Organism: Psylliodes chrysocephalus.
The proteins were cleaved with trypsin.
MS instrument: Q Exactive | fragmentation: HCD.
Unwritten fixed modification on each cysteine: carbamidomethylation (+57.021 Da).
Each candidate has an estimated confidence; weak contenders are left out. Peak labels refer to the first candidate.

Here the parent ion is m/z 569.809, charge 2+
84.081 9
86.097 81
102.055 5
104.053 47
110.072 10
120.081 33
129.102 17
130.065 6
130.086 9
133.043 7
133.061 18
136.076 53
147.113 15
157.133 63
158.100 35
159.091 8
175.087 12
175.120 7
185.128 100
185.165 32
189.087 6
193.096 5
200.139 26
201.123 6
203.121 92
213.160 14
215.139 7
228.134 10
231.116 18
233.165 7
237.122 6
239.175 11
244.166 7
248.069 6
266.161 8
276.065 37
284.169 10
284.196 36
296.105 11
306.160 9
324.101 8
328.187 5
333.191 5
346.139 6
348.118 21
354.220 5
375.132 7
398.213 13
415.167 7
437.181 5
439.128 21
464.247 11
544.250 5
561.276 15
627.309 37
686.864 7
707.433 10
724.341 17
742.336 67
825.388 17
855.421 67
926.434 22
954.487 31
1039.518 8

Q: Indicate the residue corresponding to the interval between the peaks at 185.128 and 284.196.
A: Observed 99.068, residue mass 99.068, matched to valine (V).

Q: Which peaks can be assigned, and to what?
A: 175.120 y1 +R; 464.247 y4 +TTS; 627.309 y5 +Y; 742.336 y6 +D; 855.421 y7 +I; 954.487 y8 +V; 185.128 b2 +AL; 284.196 b3 +V; 157.133 a2; 185.165 LV-28 internal; 189.087 TS internal; 213.160 LV internal; 328.187 VID internal; 86.097 immonium L/I; 136.076 immonium Y

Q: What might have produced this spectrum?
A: ALVIDYTTSR
Confidence in the match: confident

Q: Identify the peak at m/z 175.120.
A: The signal at m/z 175.120 corresponds to y1, namely the last residue (R), charge 1+.

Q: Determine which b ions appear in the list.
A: b2 and b3.

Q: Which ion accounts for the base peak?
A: The ion b2 accounts for m/z 185.128: the first 2 residues (AL), charge 1+.

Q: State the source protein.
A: Sema domain-containing protein (PSYICH_LOCUS4639, A0A9P0G8B1), residues 103 to 112.